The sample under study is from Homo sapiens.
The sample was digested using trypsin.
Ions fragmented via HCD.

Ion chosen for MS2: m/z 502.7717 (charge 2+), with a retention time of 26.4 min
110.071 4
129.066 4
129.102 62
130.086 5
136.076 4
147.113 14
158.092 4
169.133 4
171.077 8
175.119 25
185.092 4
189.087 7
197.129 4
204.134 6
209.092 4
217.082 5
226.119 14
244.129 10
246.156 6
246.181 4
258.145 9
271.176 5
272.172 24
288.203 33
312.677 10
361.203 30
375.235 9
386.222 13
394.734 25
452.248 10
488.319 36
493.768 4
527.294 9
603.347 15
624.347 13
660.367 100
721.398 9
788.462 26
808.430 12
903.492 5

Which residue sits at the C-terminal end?
R, arginine.

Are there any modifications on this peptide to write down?
No reportable modification.

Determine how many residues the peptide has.
A total of 9 residues.

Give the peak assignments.
158.092 (y1-NH3) | 175.119 (y1) | 189.087 (a2) | 217.082 (b2) | 244.129 (int. DK) | 271.176 (y2-NH3) | 288.203 (y2) | 375.235 (y3) | 386.222 (y7-NH3^2+) | 394.734 (y7^2+) | 452.248 (y8^2+) | 488.319 (y4) | 493.768 (prec-H2O^2+) | 603.347 (y5) | 660.367 (y6) | 788.462 (y7) | 903.492 (y8)

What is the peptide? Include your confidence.
TDKGDLSLR
P(correct): 99%

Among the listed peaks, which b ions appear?
b2.

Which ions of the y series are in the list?
y1, y2, y3, y4, y5, y6, y7 and y8.